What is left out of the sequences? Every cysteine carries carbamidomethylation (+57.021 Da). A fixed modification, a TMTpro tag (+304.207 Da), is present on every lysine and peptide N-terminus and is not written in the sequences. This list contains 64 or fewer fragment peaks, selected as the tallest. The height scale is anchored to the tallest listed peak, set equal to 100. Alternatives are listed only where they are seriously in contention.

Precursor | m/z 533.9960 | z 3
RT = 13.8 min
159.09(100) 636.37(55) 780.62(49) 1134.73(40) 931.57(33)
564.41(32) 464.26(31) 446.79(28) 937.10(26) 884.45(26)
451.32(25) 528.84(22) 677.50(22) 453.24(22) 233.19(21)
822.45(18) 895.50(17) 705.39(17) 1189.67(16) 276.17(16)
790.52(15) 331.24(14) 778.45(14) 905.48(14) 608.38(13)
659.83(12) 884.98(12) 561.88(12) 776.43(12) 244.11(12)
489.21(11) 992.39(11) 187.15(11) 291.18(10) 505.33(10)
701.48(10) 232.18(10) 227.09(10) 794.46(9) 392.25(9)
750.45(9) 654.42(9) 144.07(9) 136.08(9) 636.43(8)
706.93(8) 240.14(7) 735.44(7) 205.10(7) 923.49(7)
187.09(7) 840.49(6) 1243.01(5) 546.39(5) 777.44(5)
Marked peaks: 159.09 [imm. W]; 392.25 [b1]; 451.32 [y1]; 505.33 [b2]; 546.39 [y2-H2O]; 564.41 [y2]; 608.38 [a3]; 636.37 [b3]; 677.50 [y3]; 822.45 [b4]; 895.50 [a5]; 905.48 [b5-H2O]; 923.49 [b5]
Call: SLMWTLLK
Probability: 0.99
PTMs: only the fixed ones
Mass error: -3.3 ppm
Matched intensity: 34%
Protein match: Oxysterol-binding protein-related protein 5 (OSBPL5, Q9H0X9)
Protein's organism: Homo sapiens
Order taken from the database: none

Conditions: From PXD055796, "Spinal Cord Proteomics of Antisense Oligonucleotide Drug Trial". Species of origin: Homo sapiens. Peptides were produced with trypsin as the protease. Acquired on Orbitrap Astral with HCD.